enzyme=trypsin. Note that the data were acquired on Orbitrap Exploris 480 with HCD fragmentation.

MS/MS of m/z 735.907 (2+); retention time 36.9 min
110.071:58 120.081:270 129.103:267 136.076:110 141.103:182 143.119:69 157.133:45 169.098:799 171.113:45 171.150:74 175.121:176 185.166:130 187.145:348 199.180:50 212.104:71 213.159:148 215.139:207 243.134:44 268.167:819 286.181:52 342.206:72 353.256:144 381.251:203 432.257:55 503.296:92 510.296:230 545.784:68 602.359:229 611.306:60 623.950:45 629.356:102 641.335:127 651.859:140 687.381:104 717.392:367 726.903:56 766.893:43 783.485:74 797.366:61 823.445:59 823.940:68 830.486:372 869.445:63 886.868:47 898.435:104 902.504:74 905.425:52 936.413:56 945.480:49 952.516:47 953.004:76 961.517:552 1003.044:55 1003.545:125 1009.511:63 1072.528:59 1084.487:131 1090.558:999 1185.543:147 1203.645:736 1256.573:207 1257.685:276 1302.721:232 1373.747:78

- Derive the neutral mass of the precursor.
  Mass (neutral) 1469.799 Da, computed as (m/z − 1.00728) × 2.

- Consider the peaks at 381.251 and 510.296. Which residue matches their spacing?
  A difference of 129.045 is observed; it matches glutamate (E), residue mass 129.043.

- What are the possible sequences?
  PAVLEMIDVAKER - 99%

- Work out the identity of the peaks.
  175.121 y1
432.257 y3
503.296 y4
602.359 y5
717.392 y6
830.486 y7
961.517 y8
1090.558 y9
545.784 y9++
1203.645 y10
1302.721 y11
651.859 y11++
1373.747 y12
687.381 y12++
169.098 b2
268.167 b3
381.251 b4
510.296 b5
641.335 b6
869.445 b8
141.103 a2
353.256 a4
726.903 p-H2O++
143.119 AV-CO internal
171.113 AV internal
185.166 VL-CO internal
213.159 VL internal
215.139 LE-CO internal
243.134 LE internal
342.206 VLE internal

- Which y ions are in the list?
  y1, y3, y4, y5, y6, y7, y8, y9, y10, y11 and y12.

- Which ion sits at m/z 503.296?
  mz=503.296; ion=y4; description=the last 4 residues (AKER), charge 1+